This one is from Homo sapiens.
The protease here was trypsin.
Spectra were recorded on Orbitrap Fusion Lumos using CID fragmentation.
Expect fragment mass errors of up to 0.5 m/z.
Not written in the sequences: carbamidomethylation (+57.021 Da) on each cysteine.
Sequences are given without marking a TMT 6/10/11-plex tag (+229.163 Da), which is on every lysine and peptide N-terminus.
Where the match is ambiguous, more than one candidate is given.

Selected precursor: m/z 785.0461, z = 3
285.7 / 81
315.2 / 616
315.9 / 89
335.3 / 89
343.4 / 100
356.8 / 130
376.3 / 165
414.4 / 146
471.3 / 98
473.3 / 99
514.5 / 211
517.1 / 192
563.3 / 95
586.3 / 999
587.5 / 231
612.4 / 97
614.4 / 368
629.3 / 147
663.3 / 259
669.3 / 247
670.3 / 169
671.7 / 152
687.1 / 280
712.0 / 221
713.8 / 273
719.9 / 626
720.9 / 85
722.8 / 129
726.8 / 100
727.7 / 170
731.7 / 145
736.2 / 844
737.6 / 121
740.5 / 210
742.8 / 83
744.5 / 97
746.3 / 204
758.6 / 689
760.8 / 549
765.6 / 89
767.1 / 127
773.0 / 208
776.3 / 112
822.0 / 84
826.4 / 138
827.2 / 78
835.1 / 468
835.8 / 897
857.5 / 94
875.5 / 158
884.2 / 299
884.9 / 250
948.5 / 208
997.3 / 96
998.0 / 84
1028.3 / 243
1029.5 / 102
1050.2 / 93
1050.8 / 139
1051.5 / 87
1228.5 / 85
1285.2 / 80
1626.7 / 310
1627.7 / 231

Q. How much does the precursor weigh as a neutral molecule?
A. With 1.00728 as the proton mass, (m/z − 1.00728) × 3 = 2352.116 Da.

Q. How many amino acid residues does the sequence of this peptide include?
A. Residue count: 16.

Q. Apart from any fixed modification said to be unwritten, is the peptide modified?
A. Yes - phosphorylation on T13.

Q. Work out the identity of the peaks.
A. {"y1": 376.3, "y3": 629.3, "y7++": 563.3, "y9++": 663.3, "y12++": 835.8, "y13++": 884.2, "b1": 343.4, "b2": 471.3, "b3": 586.3, "b9": 1228.5, "y3-NH3": 612.4, "y4-H3PO4++": 356.8, "y5-H3PO4++": 414.4, "y10-H2O++": 712.0, "y13-H2O++": 875.5, "b13-H3PO4": 1626.7, "a1": 315.2, "y7-H3PO4++ or y2-H2O": 514.5, "y9-H3PO4++ or b9++": 614.4, "b3 isotope": 587.5, "b13-H3PO4 isotope": 1627.7}

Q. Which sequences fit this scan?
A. IQDPTEDAEAEDT[Phospho]PRK
Reliability: high, 99%
Also possible: nothing close

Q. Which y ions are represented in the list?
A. y1, y3, y7, y9, y12 and y13.

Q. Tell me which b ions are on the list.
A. b1, b2, b3 and b9.